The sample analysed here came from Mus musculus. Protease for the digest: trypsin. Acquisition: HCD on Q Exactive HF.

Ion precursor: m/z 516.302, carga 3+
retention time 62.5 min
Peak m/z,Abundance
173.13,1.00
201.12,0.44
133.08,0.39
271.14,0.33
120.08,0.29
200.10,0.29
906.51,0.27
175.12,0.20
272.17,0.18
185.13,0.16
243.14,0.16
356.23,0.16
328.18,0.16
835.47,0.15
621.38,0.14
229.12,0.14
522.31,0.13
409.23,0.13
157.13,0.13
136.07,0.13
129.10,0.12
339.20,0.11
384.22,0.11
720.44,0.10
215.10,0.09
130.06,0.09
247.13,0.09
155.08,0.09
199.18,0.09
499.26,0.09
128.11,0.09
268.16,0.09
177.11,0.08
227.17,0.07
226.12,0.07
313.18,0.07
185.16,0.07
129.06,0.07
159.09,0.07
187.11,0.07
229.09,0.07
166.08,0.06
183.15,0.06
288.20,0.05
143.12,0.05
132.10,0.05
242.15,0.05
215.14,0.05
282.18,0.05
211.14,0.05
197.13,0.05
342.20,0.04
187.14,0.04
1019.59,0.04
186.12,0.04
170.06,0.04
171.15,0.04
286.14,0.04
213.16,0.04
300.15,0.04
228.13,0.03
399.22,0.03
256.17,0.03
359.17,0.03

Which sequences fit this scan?
TVVDLLADVVLHPR
Conf.: almost certain

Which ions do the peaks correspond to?
175.12 (y1 +R); 272.17 (y2 +P); 409.23 (y3 +H); 522.31 (y4 +L); 621.38 (y5 +V); 720.44 (y6 +V); 835.47 (y7 +D); 906.51 (y8 +A); 1019.59 (y9 +L); 201.12 (b2 +TV); 282.18 (b3-H2O); 173.13 (a2); 286.14 (int. ADV); 300.15 (int. LAD); 328.18 (int. VDL); 342.20 (int. DLL); 399.22 (int. LADV)

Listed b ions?
b2.

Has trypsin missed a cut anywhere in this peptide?
The peptide contains none.